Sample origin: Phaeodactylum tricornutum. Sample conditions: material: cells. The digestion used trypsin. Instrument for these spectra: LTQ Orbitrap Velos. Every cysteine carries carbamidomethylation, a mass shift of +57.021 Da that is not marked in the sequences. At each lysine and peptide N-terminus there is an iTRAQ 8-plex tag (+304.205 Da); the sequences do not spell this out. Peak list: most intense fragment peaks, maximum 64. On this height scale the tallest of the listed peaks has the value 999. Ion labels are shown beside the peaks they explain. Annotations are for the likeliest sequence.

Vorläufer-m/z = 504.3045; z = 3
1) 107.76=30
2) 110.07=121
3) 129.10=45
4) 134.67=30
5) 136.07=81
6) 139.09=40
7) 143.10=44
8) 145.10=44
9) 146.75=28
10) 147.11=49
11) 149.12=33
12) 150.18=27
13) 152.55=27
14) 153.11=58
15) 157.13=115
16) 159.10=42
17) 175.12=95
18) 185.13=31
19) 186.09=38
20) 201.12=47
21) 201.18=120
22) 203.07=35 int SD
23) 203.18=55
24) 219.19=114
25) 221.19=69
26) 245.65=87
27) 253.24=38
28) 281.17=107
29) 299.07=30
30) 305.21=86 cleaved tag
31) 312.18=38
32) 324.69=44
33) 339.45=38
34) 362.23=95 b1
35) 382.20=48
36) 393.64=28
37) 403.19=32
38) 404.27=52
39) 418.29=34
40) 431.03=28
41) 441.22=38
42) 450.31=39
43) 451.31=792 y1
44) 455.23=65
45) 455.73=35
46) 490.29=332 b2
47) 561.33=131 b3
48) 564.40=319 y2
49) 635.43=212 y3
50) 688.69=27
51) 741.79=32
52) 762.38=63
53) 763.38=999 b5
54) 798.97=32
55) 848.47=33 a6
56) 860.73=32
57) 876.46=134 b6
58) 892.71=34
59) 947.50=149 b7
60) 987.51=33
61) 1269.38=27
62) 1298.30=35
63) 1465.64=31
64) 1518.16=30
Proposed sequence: GQASDIAIK
Probability correct: 0.99
Could also be: none
Chemical formula: C52[13C]14H115N17[15N]2O20
Theoretical neutral mass: 1509.8976 Da
Mass error: -3.9 ppm
Explained intensity: 57%
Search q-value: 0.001
Source protein: ATP-dependent Clp protease proteolytic subunit (PTTT1_LOCUS45528, A0A8J9TC99)
Protein positions: 125-133
Taxon: Phaeodactylum tricornutum